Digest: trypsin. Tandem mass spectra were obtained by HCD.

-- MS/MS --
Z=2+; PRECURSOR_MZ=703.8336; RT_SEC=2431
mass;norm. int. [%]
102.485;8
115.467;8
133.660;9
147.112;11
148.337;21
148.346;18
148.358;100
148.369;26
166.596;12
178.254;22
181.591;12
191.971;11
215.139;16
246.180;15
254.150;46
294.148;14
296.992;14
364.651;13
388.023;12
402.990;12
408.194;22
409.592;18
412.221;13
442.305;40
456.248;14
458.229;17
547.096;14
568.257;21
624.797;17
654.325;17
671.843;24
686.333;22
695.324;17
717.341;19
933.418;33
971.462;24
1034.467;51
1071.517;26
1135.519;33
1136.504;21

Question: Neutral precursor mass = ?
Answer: The expression (m/z − 1.00728) × 2 evaluates to 1405.653 Da.

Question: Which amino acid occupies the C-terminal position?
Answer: Lysine, symbol K.

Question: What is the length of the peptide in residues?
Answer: The peptide has 13 residues.

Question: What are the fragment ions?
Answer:
mz,ion
147.112,y1
254.150,b3-H2O
294.148,y2
408.194,y3
456.248,b5-H2O
568.257,y10^2
624.797,y11^2
695.324,prec-NH3^2
717.341,y6
933.418,y8
1034.467,y9
1071.517,y10-CH4SO
1135.519,y10

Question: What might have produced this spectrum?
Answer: GTLTTSETAHNM(+15.99)K
Confidence: 99%